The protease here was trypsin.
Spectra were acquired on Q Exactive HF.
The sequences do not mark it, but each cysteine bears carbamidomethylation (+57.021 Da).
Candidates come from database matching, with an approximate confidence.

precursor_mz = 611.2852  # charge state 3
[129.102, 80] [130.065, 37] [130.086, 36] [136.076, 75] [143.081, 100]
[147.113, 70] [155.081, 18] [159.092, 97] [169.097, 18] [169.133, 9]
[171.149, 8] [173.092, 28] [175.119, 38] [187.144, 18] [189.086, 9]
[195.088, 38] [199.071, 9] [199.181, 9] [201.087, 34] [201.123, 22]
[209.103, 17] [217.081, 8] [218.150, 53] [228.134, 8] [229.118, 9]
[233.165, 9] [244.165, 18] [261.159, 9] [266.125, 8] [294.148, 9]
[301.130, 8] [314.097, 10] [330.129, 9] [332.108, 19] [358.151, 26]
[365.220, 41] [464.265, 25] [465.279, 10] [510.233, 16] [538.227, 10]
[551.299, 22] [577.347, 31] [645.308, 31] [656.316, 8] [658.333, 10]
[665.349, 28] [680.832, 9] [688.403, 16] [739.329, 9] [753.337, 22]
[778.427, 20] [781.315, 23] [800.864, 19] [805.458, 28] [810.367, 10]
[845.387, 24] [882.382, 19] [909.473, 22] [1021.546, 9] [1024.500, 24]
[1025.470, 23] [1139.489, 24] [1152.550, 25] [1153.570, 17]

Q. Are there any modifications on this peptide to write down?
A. Nope.

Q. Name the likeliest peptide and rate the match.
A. AAAEEAHQDMLNWFAK - high

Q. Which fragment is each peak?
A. 147.113 is y1 +K, 218.150 is y2 +A, 365.220 is y3 +F, 551.299 is y4 +W, 665.349 is y5 +N, 778.427 is y6 +L, 909.473 is y7 +M, 1024.500 is y8 +D, 1152.550 is y9 +Q, 645.308 is y10 2+ +H, 680.832 is y11 2+ +A, 845.387 is y14 2+ +AEE, 143.081 is b2 +AA, 129.102 is y1-H2O, 130.086 is y1-NH3, 201.123 is y2-NH3, 800.864 is y13-H2O 2+, 173.092 is internal-AE-CO, 201.087 is internal-AE, 209.103 is internal-AH, 228.134 is internal-LN, 266.125 is internal-HQ, 301.130 is internal-NW, 330.129 is internal-AEE, 159.092 is Imm-W

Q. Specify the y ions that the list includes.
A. y1, y2, y3, y4, y5, y6, y7, y8, y9, y10, y11 and y14.